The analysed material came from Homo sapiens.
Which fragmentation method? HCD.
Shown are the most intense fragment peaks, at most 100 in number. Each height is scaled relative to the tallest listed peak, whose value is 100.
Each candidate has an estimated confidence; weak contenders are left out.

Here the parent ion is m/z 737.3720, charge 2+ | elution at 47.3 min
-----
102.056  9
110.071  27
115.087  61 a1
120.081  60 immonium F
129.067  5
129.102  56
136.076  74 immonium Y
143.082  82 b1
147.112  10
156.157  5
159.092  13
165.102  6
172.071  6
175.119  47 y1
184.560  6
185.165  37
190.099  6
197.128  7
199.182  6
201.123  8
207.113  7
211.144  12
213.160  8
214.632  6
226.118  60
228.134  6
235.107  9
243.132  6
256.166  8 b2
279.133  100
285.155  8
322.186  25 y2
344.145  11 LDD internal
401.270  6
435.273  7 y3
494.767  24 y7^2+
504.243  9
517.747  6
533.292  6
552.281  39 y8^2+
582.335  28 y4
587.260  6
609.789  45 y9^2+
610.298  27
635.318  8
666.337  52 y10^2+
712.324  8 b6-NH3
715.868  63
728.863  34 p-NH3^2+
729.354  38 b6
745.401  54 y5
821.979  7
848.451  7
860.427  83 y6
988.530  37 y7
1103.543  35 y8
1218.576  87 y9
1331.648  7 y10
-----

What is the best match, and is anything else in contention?
[+43.0058]-VLDDKDYFLFR (99%)

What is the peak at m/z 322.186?
What appears at m/z 322.186 is y2, namely the last 2 residues (FR), charge 1+.

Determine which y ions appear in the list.
y1, y2, y3, y4, y5, y6, y7, y8, y9 and y10.

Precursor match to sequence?
Using the theoretical m/z of 737.3723, one obtains an error of -0.4 ppm.

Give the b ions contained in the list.
b1, b2 and b6.